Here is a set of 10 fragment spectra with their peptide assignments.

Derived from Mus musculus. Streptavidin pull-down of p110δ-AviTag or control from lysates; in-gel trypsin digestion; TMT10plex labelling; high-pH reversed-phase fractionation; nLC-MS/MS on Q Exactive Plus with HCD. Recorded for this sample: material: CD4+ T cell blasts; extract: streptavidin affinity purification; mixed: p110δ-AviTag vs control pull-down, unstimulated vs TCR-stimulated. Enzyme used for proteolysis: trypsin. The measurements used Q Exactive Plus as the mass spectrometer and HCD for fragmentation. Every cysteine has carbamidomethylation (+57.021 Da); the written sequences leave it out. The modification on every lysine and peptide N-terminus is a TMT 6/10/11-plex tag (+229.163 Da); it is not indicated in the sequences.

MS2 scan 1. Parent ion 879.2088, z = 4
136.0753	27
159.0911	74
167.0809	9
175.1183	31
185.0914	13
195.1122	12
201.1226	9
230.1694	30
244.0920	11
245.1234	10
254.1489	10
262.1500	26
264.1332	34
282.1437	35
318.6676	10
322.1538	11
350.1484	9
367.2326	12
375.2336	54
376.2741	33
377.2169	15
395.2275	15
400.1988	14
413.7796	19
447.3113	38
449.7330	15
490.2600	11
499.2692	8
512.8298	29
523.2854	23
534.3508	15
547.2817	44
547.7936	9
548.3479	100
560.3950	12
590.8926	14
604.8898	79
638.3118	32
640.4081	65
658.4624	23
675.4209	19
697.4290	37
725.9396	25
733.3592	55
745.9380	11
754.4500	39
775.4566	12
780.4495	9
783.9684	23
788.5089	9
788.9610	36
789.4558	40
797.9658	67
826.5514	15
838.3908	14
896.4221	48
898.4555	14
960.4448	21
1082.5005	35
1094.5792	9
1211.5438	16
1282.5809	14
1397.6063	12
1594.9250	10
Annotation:
y1 175.1183
y2 262.1500
y3 375.2336
y4 490.2600
y5 547.2817
y6 733.3592
y7 896.4221
y8 1082.5005
y9 1211.5438
y10 1282.5809
y11 1397.6063
y16 2+ 960.4448
b2 658.4624
b4 826.5514
b4 2+ 413.7796
b6 2+ 512.8298
b7 2+ 548.3479
b8 2+ 604.8898
b9 2+ 640.4081
b10 2+ 697.4290
b11 2+ 725.9396
b12 2+ 754.4500
b13 1594.9250
b13 2+ 797.9658
y2-NH3 245.1234
b12-NH3 2+ 745.9380
b13-H2O 2+ 788.9610
b13-NH3 2+ 789.4558
internal-SP-H2O 167.0809
internal-SP 185.0914
internal-PP 195.1122
internal-SL 201.1226
internal-QD 244.0920
internal-SPP-H2O 264.1332
internal-SPP 282.1437
internal-WY-CO 322.1538
internal-WY 350.1484
internal-PPSL 395.2275
internal-PPSLQ 523.2854
internal-PPSLQD 638.3118
Y immonium 136.0753
W immonium 159.0911
tag ion 230.1694
Peptide call: AKPAPTALANGGSPPSLQDAEWYWGDISR (confidence 0.99)
Modified residues: only the fixed ones; Error: -0.9 ppm; Protein's organism: Mus musculus; Neutral mass: 3512.806 Da

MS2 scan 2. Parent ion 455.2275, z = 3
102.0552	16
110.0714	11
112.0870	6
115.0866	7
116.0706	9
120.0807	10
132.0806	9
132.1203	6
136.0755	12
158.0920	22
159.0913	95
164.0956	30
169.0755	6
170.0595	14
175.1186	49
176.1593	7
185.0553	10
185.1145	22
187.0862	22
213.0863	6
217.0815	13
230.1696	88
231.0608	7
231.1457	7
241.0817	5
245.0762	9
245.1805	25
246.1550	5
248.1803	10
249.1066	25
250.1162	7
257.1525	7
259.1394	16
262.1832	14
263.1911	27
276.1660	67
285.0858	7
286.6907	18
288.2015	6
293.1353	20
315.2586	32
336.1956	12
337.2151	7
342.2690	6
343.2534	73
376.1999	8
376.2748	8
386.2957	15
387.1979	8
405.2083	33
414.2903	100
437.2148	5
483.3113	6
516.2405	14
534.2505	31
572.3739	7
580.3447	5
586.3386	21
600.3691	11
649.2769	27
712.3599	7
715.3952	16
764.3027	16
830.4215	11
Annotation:
y1 175.1186
y2 276.1660
y3 405.2083
y4 534.2505
y5 649.2769
y6 764.3027
b1 343.2534
b2 414.2903
b3 600.3691
b4 715.3952
b5 830.4215
y1-NH3 158.0920
y2-NH3 259.1394
y3-H2O 387.1979
y4-H2O 516.2405
a1 315.2586
a2 386.2957
a3 572.3739
internal-DE-CO 217.0815
internal-DD 231.0608
internal-DE 245.0762
E immonium 102.0552
R-NH3 immonium 112.0870
W immonium 159.0913
tag ion 230.1696
Peptide call: IAWDDEETR (confidence 0.99)
Modified residues: only the fixed ones; Error: -0.9 ppm; Protein's organism: Mus musculus; Neutral mass: 1362.661 Da

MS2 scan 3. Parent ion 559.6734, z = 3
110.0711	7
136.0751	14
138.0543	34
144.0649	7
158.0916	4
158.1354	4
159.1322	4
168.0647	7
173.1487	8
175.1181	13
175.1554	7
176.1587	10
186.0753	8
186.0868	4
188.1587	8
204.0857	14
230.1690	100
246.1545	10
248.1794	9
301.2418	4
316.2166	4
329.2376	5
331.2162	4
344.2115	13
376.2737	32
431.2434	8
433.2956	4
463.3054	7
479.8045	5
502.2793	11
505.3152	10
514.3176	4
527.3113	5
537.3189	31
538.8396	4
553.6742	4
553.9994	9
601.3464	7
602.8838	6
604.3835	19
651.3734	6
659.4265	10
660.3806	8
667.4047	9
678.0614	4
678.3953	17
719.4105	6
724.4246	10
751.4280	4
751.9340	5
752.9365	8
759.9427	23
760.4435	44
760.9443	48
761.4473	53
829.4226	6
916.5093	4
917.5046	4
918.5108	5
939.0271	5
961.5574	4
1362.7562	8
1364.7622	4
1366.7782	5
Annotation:
y1 376.2737
y2 505.3152
y3 604.3835
y4 719.4105
y5 2+ 538.8396
y8 2+ 667.4047
b1 344.2115
b2 431.2434
b3 502.2793
b4 601.3464
b5 2+ 479.8045
b6 2+ 537.3189
b8 2+ 651.3734
a1 316.2166
p-H2O 3+ 553.6742
p-NH3 3+ 553.9994
tag ion 230.1690
Peptide call: NSAVKDVEK (confidence 0.99)
Modified residues: only the fixed ones; Error: -5.6 ppm; Protein's organism: Mus musculus; Neutral mass: 1675.998 Da

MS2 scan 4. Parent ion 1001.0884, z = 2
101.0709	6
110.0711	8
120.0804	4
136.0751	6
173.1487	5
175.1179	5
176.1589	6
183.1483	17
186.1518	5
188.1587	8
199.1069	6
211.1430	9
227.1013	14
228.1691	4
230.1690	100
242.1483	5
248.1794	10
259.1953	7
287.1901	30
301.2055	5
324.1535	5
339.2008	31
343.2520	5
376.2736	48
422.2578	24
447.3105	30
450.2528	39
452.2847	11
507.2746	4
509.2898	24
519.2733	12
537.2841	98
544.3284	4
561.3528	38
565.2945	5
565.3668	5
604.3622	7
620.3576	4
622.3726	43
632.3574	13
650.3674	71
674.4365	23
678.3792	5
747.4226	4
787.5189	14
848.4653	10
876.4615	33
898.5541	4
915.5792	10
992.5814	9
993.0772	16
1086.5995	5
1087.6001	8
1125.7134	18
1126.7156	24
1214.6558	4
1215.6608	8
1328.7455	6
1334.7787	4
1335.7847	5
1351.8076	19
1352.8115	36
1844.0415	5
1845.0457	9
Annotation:
y1 376.2736
y2 447.3105
y3 561.3528
y4 674.4365
y5 787.5189
y6 915.5792
y8 1125.7134
y10 1351.8076
b1 287.1901
b2 450.2528
b3 537.2841
b4 650.3674
b5 747.4226
b6 876.4615
b8 1086.5995
b9 1214.6558
y3-NH3 544.3284
y6-NH3 898.5541
y10-NH3 1334.7787
b3-H2O 519.2733
b4-H2O 632.3574
a1 259.1953
a2 422.2578
a3 509.2898
a4 622.3726
a6 848.4653
p-NH3 2+ 992.5814
internal-LP-CO 183.1483
internal-PE-CO 199.1069
internal-LP 211.1430
internal-PE 227.1013
internal-IQ 242.1483
internal-PEP 324.1535
internal-PIQ 339.2008
internal-PIQL 452.2847
internal-PEPIQ 565.2945
internal-PIQLL 565.3668
internal-PEPIQL 678.3792
Q immonium 101.0709
Y immonium 136.0751
tag ion 230.1690
p-NH3 2+ isotope 993.0772
y8 isotope 1126.7156
y10-NH3 isotope 1335.7847
Peptide call: GYSLPEPIQLLNAK (confidence 0.99)
Modified residues: only the fixed ones; Error: -4.5 ppm; Protein's organism: Escherichia coli; Neutral mass: 2000.162 Da

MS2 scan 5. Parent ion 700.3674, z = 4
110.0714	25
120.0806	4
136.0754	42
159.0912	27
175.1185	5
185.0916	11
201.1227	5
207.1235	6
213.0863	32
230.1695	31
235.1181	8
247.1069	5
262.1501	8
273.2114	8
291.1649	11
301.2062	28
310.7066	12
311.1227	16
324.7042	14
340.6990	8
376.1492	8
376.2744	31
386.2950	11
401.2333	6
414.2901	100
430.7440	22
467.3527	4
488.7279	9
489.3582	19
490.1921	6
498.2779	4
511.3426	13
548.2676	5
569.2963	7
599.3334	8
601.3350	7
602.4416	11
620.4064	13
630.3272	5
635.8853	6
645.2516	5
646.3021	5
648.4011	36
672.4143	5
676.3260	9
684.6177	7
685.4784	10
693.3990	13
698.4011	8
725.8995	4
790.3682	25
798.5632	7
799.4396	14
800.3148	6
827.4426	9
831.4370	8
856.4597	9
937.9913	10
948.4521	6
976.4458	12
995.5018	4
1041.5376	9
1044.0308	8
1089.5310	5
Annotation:
y1 376.2744
y2 489.3582
y3 602.4416
y12 2+ 831.4370
b1 301.2062
b2 414.2901
b3 511.3426
b4 648.4011
b4 2+ 324.7042
b6 2+ 430.7440
b8 2+ 569.2963
b15 3+ 646.3021
y4-CH4SO 685.4784
y5-CH4SO 798.5632
y12-CH4SO 2+ 799.4396
a1 273.2114
a2 386.2950
a4 620.4064
internal-PD-CO 185.0916
internal-PH-CO 207.1235
internal-PD 213.0863
internal-PH 235.1181
internal-PDY 376.1492
internal-PDYN 490.1921
H immonium 110.0714
Y immonium 136.0754
tag ion 230.1695
Peptide call: AIPHPDYNPDDRSNDIM[Oxidation]LLK (confidence 0.99)
Modified residues: oxidation on M17; Error: -2.5 ppm; Protein's organism: Mus musculus; Neutral mass: 2797.440 Da

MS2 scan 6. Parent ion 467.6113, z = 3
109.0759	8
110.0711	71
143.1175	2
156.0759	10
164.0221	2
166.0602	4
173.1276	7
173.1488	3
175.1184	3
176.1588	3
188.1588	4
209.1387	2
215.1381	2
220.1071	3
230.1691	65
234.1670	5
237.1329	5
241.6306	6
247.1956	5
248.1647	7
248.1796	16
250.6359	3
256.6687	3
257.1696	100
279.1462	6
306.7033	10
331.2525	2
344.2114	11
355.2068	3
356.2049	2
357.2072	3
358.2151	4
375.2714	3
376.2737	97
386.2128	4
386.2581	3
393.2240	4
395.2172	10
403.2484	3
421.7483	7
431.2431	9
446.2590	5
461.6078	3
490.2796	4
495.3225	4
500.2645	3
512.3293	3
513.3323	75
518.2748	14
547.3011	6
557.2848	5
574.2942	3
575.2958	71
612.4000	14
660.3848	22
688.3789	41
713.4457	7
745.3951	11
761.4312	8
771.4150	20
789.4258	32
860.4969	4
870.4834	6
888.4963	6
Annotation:
y1 376.2737
y2 513.3323
y2 2+ 257.1696
y3 612.4000
y3 2+ 306.7033
y4 713.4457
b1 344.2114
b2 431.2431
b3 518.2748
b4 575.2958
b5 688.3789
b6 789.4258
b7 888.4963
y2-H2O 495.3225
b3-H2O 500.2645
b4-H2O 557.2848
b6-H2O 771.4150
b7-H2O 870.4834
a2 403.2484
a3 490.2796
a4 547.3011
a5 660.3848
a6 761.4312
a7 860.4969
p-H2O 3+ 461.6078
internal-VH-CO 209.1387
internal-LT 215.1381
internal-VH 237.1329
H immonium 110.0711
tag ion 230.1691
Peptide call: NSSGLTVHK (confidence 0.99)
Modified residues: only the fixed ones; Error: -4.9 ppm; Protein's organism: Mus musculus; Neutral mass: 1399.812 Da

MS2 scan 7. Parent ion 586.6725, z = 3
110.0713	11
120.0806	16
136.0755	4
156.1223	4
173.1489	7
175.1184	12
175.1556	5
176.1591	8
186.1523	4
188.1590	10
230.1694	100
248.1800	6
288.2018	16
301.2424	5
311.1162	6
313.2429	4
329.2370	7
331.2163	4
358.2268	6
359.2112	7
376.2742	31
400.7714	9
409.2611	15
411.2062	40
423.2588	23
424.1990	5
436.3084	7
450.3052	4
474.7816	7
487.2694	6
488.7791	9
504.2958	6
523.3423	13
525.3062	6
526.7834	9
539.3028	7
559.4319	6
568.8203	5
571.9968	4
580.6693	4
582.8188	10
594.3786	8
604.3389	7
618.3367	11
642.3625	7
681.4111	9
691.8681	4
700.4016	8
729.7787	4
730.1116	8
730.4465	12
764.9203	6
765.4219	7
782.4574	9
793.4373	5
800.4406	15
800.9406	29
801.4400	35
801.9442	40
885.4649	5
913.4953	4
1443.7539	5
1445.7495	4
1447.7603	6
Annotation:
y1 376.2742
y2 523.3423
y3 594.3786
y4 681.4111
y5 782.4574
y6 913.4953
y8 2+ 700.4016
b1 359.2112
b3 2+ 423.2588
b4 2+ 488.7791
b5 2+ 539.3028
b6 2+ 582.8188
b7 2+ 618.3367
b8 2+ 691.8681
a1 331.2163
p-H2O 3+ 580.6693
F immonium 120.0806
tag ion 230.1694
Peptide call: EKEMTSAFK (confidence 0.99)
Modified residues: only the fixed ones; Error: -2.6 ppm; Protein's organism: Mus musculus; Neutral mass: 1756.996 Da

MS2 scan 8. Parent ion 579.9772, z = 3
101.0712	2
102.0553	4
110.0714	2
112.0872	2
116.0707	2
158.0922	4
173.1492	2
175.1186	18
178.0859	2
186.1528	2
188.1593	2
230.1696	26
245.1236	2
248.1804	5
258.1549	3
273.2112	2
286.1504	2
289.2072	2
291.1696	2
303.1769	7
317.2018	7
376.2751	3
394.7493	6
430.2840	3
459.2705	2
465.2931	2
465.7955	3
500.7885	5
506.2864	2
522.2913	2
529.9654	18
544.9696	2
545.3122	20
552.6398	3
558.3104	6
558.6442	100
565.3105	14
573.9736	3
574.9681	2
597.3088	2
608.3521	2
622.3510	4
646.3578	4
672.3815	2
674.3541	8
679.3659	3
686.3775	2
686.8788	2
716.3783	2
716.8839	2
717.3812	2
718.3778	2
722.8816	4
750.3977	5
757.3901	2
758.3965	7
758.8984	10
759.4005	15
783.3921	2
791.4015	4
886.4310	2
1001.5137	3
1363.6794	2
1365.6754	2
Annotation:
y1 175.1186
y2 303.1769
y4 2+ 394.7493
y5 2+ 459.2705
y7 2+ 597.3088
b1 317.2018
b2 430.2840
b3 545.3122
b4 674.3541
b8 2+ 718.3778
y1-NH3 158.0922
y2-NH3 286.1504
y7-CH4SO 2+ 565.3105
b5-CH4SO 757.3901
b6-CH4SO 886.4310
a1 289.2072
a4 646.3578
p-CH4SO 3+ 558.6442
p-H2O 3+ 573.9736
Q immonium 101.0712
E immonium 102.0553
R-NH3 immonium 112.0872
tag ion 230.1696
Peptide call: SLDEM[Oxidation]EKQQR (confidence 0.99)
Modified residues: oxidation on M5; Error: -2.0 ppm; Protein's organism: Mus musculus; Neutral mass: 1736.910 Da

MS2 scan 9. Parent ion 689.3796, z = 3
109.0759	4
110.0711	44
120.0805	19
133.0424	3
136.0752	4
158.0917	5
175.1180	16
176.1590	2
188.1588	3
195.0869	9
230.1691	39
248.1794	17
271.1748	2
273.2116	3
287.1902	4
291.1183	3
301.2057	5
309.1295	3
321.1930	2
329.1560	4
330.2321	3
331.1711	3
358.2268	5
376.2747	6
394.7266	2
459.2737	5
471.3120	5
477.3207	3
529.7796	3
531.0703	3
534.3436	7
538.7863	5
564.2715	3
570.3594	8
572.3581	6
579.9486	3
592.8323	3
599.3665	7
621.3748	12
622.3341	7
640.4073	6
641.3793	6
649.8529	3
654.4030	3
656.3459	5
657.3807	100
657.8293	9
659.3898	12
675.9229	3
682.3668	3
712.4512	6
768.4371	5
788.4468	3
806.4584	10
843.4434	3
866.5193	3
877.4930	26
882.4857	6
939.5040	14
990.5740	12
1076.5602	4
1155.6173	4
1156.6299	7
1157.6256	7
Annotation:
y1 376.2747
y2 477.3207
y3 534.3436
y4 621.3748
y5 768.4371
y6 882.4857
y7 939.5040
y8 1076.5602
y8 2+ 538.7863
b1 301.2057
b3 459.2737
b4 572.3581
b5 659.3898
b6 806.4584
b7 877.4930
b8 990.5740
b10 2+ 592.8323
b11 2+ 649.8529
y8-H2O 2+ 529.7796
y10-NH3 2+ 622.3341
b5-H2O 641.3793
b6-H2O 788.4468
a1 273.2116
internal-HG 195.0869
internal-HGN 309.1295
H immonium 110.0711
F immonium 120.0805
tag ion 230.1691
Peptide call: ATGISFAIHGNFSGTK (confidence 0.90)
Modified residues: only the fixed ones; Error: -9.3 ppm; Protein's organism: Mus musculus; Neutral mass: 2065.117 Da

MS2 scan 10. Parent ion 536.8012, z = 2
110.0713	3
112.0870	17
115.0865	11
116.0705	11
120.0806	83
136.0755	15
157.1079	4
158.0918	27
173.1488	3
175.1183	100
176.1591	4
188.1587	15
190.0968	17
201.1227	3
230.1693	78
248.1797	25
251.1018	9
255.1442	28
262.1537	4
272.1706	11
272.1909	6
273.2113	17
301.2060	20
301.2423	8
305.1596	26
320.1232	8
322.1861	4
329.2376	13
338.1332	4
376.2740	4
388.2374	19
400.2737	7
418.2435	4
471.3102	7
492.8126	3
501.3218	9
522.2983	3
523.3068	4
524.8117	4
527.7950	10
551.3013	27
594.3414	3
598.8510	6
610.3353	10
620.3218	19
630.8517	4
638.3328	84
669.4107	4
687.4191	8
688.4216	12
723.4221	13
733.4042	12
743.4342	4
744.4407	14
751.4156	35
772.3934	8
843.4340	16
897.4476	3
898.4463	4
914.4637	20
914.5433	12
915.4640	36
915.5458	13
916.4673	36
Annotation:
y1 175.1183
y2 322.1861
y4 522.2983
y6 772.3934
b1 301.2060
b2 388.2374
b3 551.3013
b4 638.3328
b5 751.4156
y1-H2O 157.1079
y1-NH3 158.0918
y2-NH3 305.1596
y3-NH3 418.2435
b4-H2O 620.3218
b5-H2O 733.4042
a1 273.2113
a3 523.3068
a4 610.3353
a5 723.4221
p-H2O 2+ 527.7950
internal-SL 201.1227
internal-SY 251.1018
internal-SYS-H2O 320.1232
internal-SYS 338.1332
R-NH3 immonium 112.0870
F immonium 120.0806
Y immonium 136.0755
tag ion 230.1693
Peptide call: ASYSLFR (confidence 0.99)
Modified residues: only the fixed ones; Error: -3.5 ppm; Neutral mass: 1071.588 Da